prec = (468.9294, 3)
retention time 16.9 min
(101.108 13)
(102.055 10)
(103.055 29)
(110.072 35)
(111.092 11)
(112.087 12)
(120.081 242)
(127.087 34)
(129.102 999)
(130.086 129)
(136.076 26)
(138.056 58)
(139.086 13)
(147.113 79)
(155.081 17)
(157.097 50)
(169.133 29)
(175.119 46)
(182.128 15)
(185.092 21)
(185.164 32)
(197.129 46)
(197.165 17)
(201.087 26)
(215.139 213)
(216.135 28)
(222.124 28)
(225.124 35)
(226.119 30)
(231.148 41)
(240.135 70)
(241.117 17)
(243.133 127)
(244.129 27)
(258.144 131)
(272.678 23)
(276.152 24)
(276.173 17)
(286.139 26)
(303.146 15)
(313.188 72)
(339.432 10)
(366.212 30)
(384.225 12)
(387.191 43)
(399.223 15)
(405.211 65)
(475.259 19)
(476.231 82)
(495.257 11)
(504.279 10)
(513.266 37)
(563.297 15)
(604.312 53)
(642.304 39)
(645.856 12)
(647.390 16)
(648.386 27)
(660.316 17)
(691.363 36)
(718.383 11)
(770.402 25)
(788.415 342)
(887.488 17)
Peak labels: 147.113 (y1+ +K) | 276.152 (y2+ +E) | 476.231 (y4+ +AE) | 691.363 (y6+ +SK) | 788.415 (y7+ +P) | 887.488 (y8+ +V) | 276.173 (b2+ +FK) | 405.211 (b3+ +E) | 129.102 (y1-H2O+) | 130.086 (y1-NH3+) | 258.144 (y2-H2O+) | 387.191 (y3-H2O+) | 770.402 (y7-H2O+) | 313.188 (int(PSK)) | 384.225 (int(PSKA)) | 513.266 (int(PSKAE)) | 101.108 (immonium K) | 102.055 (immonium E) | 120.081 (immonium F)
Rank 1: FKEIVPSKAEEK
Confidence in the match: very strong, 99%
Modified residues: none | Molecular formula: C64H105N15O20 | Monoisotopic mass: 1403.7660 Da | Error: +0.2 ppm | Share of listed intensity explained: 62% | Source protein: UPF0223 protein BG04_3648 (BG04_3648, A0A0B6ACZ3) | Residues: 46-57 | Protein's organism: Priestia megaterium | Measured neutral mass: 1403.766 Da | Order not shown by the fragments: F1-K2, S7-K8, A9-E10

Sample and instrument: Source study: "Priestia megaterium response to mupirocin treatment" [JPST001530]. Sample species: Priestia megaterium NBRC 15308 = ATCC 14581. Recorded for this sample: strain: NBRC 15308 (ATCC 14581). Proteolytic enzyme: trypsin. The peptides were measured on Q Exactive.